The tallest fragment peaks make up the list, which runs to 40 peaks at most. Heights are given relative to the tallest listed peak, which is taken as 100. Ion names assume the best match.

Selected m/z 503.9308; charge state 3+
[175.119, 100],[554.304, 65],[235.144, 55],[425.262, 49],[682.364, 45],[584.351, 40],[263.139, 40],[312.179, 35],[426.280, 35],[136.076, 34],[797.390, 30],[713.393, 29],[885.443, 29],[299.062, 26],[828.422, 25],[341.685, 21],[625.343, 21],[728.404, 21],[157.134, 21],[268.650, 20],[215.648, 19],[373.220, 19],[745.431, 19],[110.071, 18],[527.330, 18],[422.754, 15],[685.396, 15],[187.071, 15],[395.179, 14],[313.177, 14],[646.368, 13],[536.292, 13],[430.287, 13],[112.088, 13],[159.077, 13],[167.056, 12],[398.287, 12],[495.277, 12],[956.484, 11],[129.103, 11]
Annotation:
175.12 → y1 +R
312.18 → y2 +H
425.26 → y3 +L
554.30 → y4 +E
625.34 → y5 +A
313.18 → y5++
682.36 → y6 +G
341.69 → y6++
797.39 → y7 +D
426.28 → b4
527.33 → b5 +T
584.35 → b6 +G
713.39 → b7 +E
828.42 → b8 +D
885.44 → b9 +G
956.48 → b10 +A
536.29 → y4-H2O
268.65 → y4-H2O++
398.29 → a4
685.40 → a7
159.08 → TG internal
187.07 → GE internal
110.07 → imm. H
112.09 → imm. R-NH3
Peptide: GRLVTGEDGAELHR, probability 99%
Chemical formula: C62H104N22O22
Calculated monoisotopic mass: 1508.7696 Da
Error: +0.7 ppm
Share of listed intensity explained: 67%
Cleavages seen: 10 of 13
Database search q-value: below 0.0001
Protein match: MoaD-like protein (Molybdopterin (MPT) synthase, small subunit chlorate resistance) (FRAAL1499, Q0RQL9)
Residues: 44-57
Neutral mass: 1508.771 Da
Residues the ladder does not order: G1-V4

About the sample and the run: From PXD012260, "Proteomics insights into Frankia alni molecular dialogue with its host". Origin (species): Frankia alni ACN14a. Recorded for this sample: strain: ACN14a. Proteolysis: trypsin. Run on Q Exactive.